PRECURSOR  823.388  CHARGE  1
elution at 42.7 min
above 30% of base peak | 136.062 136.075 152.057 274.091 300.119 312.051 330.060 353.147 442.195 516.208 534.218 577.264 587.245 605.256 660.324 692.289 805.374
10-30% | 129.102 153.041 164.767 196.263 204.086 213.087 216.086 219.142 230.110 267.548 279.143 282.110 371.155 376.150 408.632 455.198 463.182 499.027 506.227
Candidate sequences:
1. YPDSAASL, high
PTMs: none | Chemical formula: C36H54N8O14 | Share of listed intensity explained: 52% | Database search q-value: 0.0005 | Stretches of unproven order: P2-D3
Fragment ions: imm Y 136.075 | internal PDS-H2O 282.110 | internal PDS 300.119 | internal PDSA 371.155 | b(3) 376.150 | internal PDSAA 442.195 | b(4) 463.182 | a(5) 506.227 | b(5)-H2O 516.208 | b(5) 534.218 | a(6) 577.264 | b(6)-H2O 587.245 | b(6) 605.256 | y(7) 660.324 | b(7) 692.289 | p-H2O 805.374

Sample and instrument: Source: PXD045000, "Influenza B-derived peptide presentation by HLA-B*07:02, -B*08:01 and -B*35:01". Biological source: Homo sapiens. Cryomilled cell lysis, HLA-I immunoaffinity purification with W6/32, acid elution, RP-HPLC fractionation pooled into 9 pools, iRT peptides spiked; DDA LC-MS/MS on Q Exactive Plus. Sample details: strain: C1R.B*35:01; material: B-lymphoblastoid cells; genotype: transfected with HLA-B*35:01; treatment: uninfected; extract: HLA class I peptides immunopurified with W6/32 antibody; fraction: pool 2. Which protease was used? None; the peptides were measured undigested.